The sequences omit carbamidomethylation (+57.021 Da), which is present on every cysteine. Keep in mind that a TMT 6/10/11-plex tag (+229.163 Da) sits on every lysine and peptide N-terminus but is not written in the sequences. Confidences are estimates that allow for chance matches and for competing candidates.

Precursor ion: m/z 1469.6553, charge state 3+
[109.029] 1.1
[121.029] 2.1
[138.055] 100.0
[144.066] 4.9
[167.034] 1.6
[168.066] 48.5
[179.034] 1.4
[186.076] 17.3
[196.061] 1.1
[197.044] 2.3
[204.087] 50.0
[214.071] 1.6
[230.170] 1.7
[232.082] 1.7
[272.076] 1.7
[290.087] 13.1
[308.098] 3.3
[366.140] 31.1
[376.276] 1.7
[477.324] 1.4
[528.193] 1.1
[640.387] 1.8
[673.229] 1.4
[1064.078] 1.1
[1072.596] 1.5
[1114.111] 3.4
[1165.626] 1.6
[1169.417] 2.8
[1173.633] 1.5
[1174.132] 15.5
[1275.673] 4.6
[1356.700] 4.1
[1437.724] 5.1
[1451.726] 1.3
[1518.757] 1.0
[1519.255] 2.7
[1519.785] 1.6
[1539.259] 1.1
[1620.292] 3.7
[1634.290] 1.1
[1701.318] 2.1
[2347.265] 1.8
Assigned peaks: 376.276 (y1), 477.324 (y2), 640.387 (y3), 138.055 (HexNAc fragment oxonium), 144.066 (HexNAc fragment oxonium), 168.066 (HexNAc-2H2O oxonium), 186.076 (HexNAc-H2O oxonium), 204.087 (HexNAc oxonium), 290.087 (NeuGc-H2O oxonium), 308.098 (NeuGc oxonium), 366.140 (HexHexNAc oxonium), 528.193 (Hex2HexNAc oxonium), 1072.596 (Y0++), 1174.132 (Y1++), 1275.673 (Y2++), 1356.700 (Y3++), 1437.724 (Y4++), 1518.757 (Y5++), 2347.265 (Y1), 230.170 (intact tag), 1519.255 (Y5++ isotope)
Call: TIEQERNASFVYTK plus an N-glycan near 2262 Da; its composition is open, taking the precursor as the M+1 isotope peak, 90%
Precursor neutral mass: 4405.944 Da

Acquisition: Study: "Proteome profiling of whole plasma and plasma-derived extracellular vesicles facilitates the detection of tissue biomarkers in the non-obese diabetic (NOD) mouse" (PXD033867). The sample was prepared from Mus musculus. Plasma from pre-diabetic NOD mice (a type 1 diabetes model) was profiled as whole depleted plasma and as plasma-derived extracellular vesicle fractions. The aim was to test whether parallel analysis increases proteome depth and helps find tissue-enriched proteins. The sample: strain: NOD; fraction: HiRIEF fraction 01. Protein cleavage by trypsin. The measurements used Q Exactive HF as the mass spectrometer and HCD for fragmentation.